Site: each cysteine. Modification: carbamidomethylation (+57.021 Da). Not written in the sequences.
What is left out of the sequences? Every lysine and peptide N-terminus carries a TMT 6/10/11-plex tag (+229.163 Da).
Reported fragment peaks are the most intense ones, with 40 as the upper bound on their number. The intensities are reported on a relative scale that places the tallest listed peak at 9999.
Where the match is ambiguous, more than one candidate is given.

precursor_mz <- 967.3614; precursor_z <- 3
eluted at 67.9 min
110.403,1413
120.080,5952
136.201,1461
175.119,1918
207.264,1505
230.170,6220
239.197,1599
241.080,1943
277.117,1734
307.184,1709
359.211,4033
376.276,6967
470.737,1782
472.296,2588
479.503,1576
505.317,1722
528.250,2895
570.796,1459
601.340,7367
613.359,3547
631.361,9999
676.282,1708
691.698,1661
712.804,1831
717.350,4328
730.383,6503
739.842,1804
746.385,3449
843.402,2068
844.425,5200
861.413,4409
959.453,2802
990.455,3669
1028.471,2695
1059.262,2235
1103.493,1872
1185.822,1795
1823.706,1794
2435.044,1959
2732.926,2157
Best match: ELEENDS[Phospho]ENS[Phospho]EFEDDGS[Phospho]EK
P(correct): 0.95
Monoisotopic mass: 2899.0652 Da
Mass error: -1.0 ppm
From protein: 17S U2 SnRNP complex component HTATSF1 (HTATSF1, O43719)
Protein positions: 591-609
Precursor neutral mass: 2899.062 Da
Labelled peaks: 376.276 = y1 +K, 505.317 = y2 +E, 359.211 = b1 +E, 472.296 = b2 +L, 601.340 = b3 +E, 730.383 = b4 +E, 844.425 = b5 +N, 959.453 = b6 +D, 631.361 = y4-H3PO4, 746.385 = y5-H3PO4, 861.413 = y6-H3PO4, 990.455 = y7-H3PO4, 1028.471 = b7-H3PO4, 277.117 = internal-EF, 120.080 = imm(F), 230.170 = cleaved tag

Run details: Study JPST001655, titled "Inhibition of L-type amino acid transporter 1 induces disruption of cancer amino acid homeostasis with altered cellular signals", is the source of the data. The sample derives from Homo sapiens. Recorded for this sample: material: biliary tract cancer cells; strain: KKU-100; time: 30 min; extract: Fe(III)-IMAC phosphopeptide enrichment. The digest was prepared with trypsin. Instrument of acquisition: Q Exactive.